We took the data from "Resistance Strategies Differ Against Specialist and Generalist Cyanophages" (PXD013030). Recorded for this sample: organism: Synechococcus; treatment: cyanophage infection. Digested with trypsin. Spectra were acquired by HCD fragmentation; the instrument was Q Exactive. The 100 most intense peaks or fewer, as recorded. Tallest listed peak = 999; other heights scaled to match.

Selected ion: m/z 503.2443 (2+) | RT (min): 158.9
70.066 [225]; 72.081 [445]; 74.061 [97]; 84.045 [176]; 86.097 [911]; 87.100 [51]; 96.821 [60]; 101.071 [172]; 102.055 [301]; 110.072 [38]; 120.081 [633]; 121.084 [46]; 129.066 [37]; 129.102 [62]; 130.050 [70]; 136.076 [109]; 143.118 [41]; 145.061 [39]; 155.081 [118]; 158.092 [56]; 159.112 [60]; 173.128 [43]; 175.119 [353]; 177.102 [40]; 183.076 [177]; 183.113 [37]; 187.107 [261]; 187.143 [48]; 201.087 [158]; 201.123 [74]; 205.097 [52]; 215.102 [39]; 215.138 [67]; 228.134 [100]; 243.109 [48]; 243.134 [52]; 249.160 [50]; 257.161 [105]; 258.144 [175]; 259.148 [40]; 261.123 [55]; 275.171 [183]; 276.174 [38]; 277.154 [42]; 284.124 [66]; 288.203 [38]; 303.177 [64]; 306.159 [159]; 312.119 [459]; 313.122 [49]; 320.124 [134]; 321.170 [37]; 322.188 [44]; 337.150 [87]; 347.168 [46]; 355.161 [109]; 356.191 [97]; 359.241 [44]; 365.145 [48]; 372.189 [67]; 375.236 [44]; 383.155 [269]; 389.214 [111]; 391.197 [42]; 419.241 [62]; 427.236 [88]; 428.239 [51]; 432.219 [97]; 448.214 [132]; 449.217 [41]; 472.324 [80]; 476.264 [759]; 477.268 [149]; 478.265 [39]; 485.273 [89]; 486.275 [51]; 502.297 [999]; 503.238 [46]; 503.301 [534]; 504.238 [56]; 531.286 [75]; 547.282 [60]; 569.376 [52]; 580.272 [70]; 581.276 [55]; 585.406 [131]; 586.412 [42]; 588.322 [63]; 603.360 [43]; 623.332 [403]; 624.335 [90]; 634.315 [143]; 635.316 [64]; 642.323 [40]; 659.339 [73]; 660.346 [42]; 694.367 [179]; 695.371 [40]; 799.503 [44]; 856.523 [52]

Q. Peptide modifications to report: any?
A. Yes, it bears cyclisation to pyroglutamate on the N-terminus.

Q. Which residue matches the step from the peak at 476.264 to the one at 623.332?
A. The spacing of 147.068 matches phenylalanine (F), whose residue mass is 147.068.

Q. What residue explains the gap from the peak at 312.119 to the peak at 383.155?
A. The two peaks differ by 71.036; this matches alanine (A), residue mass 71.037.

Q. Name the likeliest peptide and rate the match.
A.
- [Gln->pyro-Glu]-QAEAFGLMR, probability 99%

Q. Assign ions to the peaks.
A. a1+ 84.045; imm. L/I 86.097; imm. L/I 13C 87.100; imm. Q 101.071; imm. E 102.055; imm. F 120.081; imm. F 13C 121.084; a2+ 155.081; y1-NH3+ 158.092; y1+ 175.119; int FG-CO 177.102; b2+ 183.076; int AE 201.087; int FG 205.097; a3+ 284.124; y2+ 306.159; b3+ 312.119; b3+ 13C 313.122; a4+ 355.161; b4-H2O+ 365.145; b4+ 383.155; y3+ 419.241; y4+ 476.264; y4+ 13C 477.268; y5+ 623.332; y5+ 13C 624.335; y6+ 694.367; y6+ 13C 695.371

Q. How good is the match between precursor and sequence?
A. The mass error is -0.9 ppm, as the calculated m/z is 503.2448.

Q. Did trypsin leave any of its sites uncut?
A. None were missed.